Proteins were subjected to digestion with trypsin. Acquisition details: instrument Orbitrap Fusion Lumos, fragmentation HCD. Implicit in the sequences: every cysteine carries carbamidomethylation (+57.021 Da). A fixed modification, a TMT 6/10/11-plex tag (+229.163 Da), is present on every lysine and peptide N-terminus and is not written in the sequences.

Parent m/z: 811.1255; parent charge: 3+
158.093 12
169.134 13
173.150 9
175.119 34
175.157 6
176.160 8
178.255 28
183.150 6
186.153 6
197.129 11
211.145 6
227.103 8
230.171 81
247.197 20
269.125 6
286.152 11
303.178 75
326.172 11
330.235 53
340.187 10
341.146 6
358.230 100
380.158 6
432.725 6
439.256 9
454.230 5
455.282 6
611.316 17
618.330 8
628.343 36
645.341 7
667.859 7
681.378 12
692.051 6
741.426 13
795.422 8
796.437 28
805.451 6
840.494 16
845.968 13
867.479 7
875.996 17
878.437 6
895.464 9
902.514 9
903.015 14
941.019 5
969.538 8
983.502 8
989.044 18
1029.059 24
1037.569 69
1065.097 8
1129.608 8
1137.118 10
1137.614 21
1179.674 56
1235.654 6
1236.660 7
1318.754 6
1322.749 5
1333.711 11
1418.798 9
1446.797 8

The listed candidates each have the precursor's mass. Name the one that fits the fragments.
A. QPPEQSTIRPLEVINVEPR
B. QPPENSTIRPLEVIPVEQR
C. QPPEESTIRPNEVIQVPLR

B, QPPENSTIRPLEVIPVEQR.

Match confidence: high
Ion assignments: 175.12 -> y1, 303.18 -> y2, 628.34 -> y5, 741.43 -> y6, 840.49 -> y7, 969.54 -> y8, 1179.67 -> y10, 876.00 -> y15++, 989.04 -> y17++, 1037.57 -> y18++, 692.05 -> y18+++, 358.23 -> b1, 455.28 -> b2, 681.38 -> b4, 795.42 -> b5, 983.50 -> b7, 796.44 -> b12++, 845.97 -> b13++, 902.51 -> b14++, 1065.10 -> b17++, 158.09 -> y1-NH3, 286.15 -> y2-NH3, 611.32 -> y5-NH3, 1318.75 -> y11-NH3, 867.48 -> y15-NH3++, 1029.06 -> y18-NH3++, 1235.65 -> b9-NH3, 618.33 -> b9-NH3++, 330.24 -> a1, 805.45 -> prec-NH3+++, 169.13 -> internal PV-CO, 183.15 -> internal PL-CO, 197.13 -> internal PV, 211.15 -> internal PL, 227.10 -> internal PE, 326.17 -> internal PVE, 340.19 -> internal PLE, 341.15 -> internal PEN, 439.26 -> internal PLEV, 454.23 -> internal PVEQ, 230.17 -> intact tag, 903.02 -> b14++ 13C, 1236.66 -> b9-NH3 13C